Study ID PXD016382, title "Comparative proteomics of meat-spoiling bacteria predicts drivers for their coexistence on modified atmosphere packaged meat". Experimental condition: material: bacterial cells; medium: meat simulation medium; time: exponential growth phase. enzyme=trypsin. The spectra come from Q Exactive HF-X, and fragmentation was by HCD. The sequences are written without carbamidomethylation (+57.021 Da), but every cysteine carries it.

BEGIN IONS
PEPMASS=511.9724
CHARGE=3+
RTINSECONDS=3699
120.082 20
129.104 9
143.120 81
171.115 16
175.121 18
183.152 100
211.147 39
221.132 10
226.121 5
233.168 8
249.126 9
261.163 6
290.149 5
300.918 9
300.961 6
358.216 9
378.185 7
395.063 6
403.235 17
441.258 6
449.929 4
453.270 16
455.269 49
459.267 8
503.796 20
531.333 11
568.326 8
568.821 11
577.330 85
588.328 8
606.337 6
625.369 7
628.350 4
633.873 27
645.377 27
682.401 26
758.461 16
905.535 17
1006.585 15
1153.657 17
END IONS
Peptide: GIPIFTFINKLDR
Confidence in the match: near certain
Elemental formula: C73H116N18O18; Error: +15.5 ppm; Matched intensity: 91%; Neutral mass: 1532.895 Da; Residues whose order the peaks leave open: G1-I2
Peak annotations: 120.082 (imm F), 143.120 (a2), 171.115 (b2), 175.121 (y1), 183.152 (int IP-CO), 211.147 (int IP), 221.132 (int FT-CO), 233.168 (int IF-CO), 249.126 (int FT), 261.163 (int IF), 290.149 (y2), 358.216 (int PIF), 403.235 (y3), 453.270 (y7 2+), 455.269 (y11 3+), 459.267 (int PIFT), 503.796 (y8 2+), 531.333 (y4), 568.326 (y9-H2O 2+), 568.821 (y9-NH3 2+), 577.330 (y9 2+), 606.337 (int PIFTF), 628.350 (y5-NH3), 633.873 (y10 2+), 645.377 (y5), 682.401 (y11 2+), 758.461 (y6), 905.535 (y7), 1006.585 (y8), 1153.657 (y9)